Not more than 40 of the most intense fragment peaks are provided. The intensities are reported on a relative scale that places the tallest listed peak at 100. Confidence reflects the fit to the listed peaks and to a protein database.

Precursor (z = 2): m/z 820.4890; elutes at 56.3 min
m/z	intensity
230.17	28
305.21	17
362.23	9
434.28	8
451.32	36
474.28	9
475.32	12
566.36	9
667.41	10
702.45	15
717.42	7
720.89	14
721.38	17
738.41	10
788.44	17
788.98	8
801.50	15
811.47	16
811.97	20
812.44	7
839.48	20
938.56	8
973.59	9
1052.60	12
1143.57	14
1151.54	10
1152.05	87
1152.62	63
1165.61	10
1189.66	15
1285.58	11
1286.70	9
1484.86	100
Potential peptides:
  (tmtpro)-GILNVTATDK(tmtpro) | very high, 99%
Modifications: a TMTpro tag on the N-terminus and a TMTpro tag on K10; Molecular formula: C60[13C]14H128N14[15N]4O22; Calculated monoisotopic mass: 1638.9802 Da; Intensity explained: 33%; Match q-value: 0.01; Observed mass: 1638.963 Da; Termini: one end was not made by the enzyme; Order taken from the database: T6-A7
Marked peaks:
- 451.32: y1 +K(tmtpro)
- 566.36: y2 +D
- 839.48: y5 +TAT
- 938.56: y6 +V
- 1052.60: y7 +N
- 362.23: b1 +(tmtpro)-G
- 475.32: b2 +I
- 702.45: b4 +LN
- 801.50: b5 +V
- 973.59: b7 +TA
- 1189.66: b9 +TD
- 811.47: p-H2O++
- 811.97: p-NH3++
- 305.21: tag ion

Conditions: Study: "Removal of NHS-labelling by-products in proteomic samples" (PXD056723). Species in the dataset: Homo sapiens and Bos taurus. Conditions of this sample: strain: Expi293; material: cell line tryptic peptides; treatment: Tris quench. Protease for the digest: trypsin. Run on Orbitrap Ascend, fragmented with HCD.